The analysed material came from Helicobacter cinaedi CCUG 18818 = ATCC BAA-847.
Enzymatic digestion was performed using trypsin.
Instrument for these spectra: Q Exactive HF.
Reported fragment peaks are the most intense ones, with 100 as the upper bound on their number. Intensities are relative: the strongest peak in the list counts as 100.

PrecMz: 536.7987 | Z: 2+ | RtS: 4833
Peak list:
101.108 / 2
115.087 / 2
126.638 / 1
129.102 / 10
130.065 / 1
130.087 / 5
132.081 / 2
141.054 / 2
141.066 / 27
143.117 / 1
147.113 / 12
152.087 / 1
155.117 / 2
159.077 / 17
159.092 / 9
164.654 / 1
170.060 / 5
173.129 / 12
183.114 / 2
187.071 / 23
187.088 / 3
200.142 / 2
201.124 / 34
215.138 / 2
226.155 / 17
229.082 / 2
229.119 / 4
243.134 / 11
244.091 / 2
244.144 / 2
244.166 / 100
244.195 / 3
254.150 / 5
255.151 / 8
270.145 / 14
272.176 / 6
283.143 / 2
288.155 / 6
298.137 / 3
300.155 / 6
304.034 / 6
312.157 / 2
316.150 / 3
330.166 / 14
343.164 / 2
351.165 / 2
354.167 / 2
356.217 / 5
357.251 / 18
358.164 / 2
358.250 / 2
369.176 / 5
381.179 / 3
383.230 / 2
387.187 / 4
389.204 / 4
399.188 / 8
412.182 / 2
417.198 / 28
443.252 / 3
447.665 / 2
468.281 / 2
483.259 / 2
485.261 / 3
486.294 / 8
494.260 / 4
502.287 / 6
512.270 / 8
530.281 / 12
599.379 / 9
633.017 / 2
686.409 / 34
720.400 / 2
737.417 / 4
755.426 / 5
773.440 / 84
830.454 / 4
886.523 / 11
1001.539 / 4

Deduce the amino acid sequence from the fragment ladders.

Charge 2+ and m/z 536.7987 put the neutral mass of the precursor at 1071.583 Da.

Here is the y series, read from the C-terminus and starting from water plus a proton (19.018):
y1 147.113: +128.095 = K
y2 244.166: +97.053 = P
y3 357.251: +113.085 = L/I
y4 486.294: +129.043 = E
y5 599.379: +113.085 = L/I
y6 686.409: +87.030 = S
y7 773.440: +87.031 = S
y8 886.523: +113.083 = L/I
Delta (MH+ - last y): 186.07 = perhaps W, or A + D, or E + G (order unknown)

Here is the b series, read from the N-terminus and starting from a proton (1.007):
b(n) 187.071: +186.064 = perhaps W, or A + D, or E + G (order unknown)
b(n) 300.155: +113.084 = L/I
b(n) 387.187: +87.032 = S

Together the steps give <gap 186.064>LSSLELPK, with each open stretch written as its mass. Any L could be I.

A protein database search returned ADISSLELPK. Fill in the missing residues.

186.064 = AD (calculated 186.064)
Calculated mass 1071.581 Da; observed 1071.583 Da.

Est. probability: 0.99
Labelled peaks: immonium K 101.108 | y1-H2O 129.102 | y1-NH3 130.087 | y1 147.113 | a2 159.077 | internal IS-CO 173.129 | internal IS-H2O 183.114 | b2 187.071 | internal IS 201.124 | internal LE-CO 215.138 | y2-H2O 226.155 | internal DI 229.119 | internal LE 243.134 | y2 244.166 | internal ISS-H2O 270.145 | internal ISS 288.155 | internal DIS-H2O 298.137 | b3 300.155 | internal SLE-H2O 312.157 | internal DIS 316.150 | internal SLE 330.166 | internal LEL 356.217 | y3 357.251 | b4-H2O 369.176 | b4 387.187 | internal SSLE 417.198 | internal SLEL 443.252 | y4-H2O 468.281 | y4 486.294 | y5 599.379 | y6 686.409 | y7-H2O 755.426 | y7 773.440 | y8 886.523